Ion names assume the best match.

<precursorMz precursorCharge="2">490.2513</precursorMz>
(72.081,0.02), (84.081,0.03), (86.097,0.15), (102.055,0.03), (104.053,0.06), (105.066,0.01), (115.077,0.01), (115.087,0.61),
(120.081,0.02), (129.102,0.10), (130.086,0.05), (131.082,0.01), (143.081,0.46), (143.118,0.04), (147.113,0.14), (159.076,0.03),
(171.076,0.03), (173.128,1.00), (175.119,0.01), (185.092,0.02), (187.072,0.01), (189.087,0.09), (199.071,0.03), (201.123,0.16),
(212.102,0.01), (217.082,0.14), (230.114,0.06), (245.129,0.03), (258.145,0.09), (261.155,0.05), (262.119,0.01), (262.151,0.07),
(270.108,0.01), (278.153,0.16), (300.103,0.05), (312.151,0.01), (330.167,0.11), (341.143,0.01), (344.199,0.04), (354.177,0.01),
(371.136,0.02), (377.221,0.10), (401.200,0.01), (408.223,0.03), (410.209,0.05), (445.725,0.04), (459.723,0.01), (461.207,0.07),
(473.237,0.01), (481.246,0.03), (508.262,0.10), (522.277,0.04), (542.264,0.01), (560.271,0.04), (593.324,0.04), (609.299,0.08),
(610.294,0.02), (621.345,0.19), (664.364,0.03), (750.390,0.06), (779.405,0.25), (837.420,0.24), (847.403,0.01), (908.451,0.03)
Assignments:
147.113	y1+
278.153	y2+
377.221	y3+
508.262	y4+
621.345	y5+
750.390	y6+
837.420	y7+
908.451	y8+
143.081	b2+
230.114	b3+
129.102	y1-H2O+
130.086	y1-NH3+
410.209	y7-H2O++
445.725	y8-H2O++
212.102	b3-H2O+
341.143	b4-H2O+
115.087	a2+
481.246	prec-H2O++
131.082	AS-CO internal
159.076	AS internal
189.087	SE-CO internal
199.071	SE-H2O internal
217.082	SE internal
330.167	SEL internal
344.199	LMV internal
401.200	ASEL internal
461.207	SELM internal
72.081	imm V
84.081	imm K-NH3
86.097	imm L/I
102.055	imm E
104.053	imm M
Hits:
  AASELMVMK (confidence 99%)
Mods: none; Molecular formula: C41H74N10O13S2; Calculated monoisotopic mass: 978.4878 Da; Matched intensity: 59%; Backbone bonds with an ion: 8 of 8; Source protein: Fatty acid synthase (PSYICH_LOCUS15116, A0A9P0DBQ1); Organism: Psylliodes chrysocephalus; Precursor neutral mass: 978.488 Da; Residues the ladder does not order: none

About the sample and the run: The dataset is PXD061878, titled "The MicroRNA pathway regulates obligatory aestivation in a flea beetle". This sample is of Psylliodes chrysocephalus origin. Recorded for this sample: material: whole body, adult females (pool of 4). Digestion enzyme: trypsin. Acquired on Q Exactive with HCD.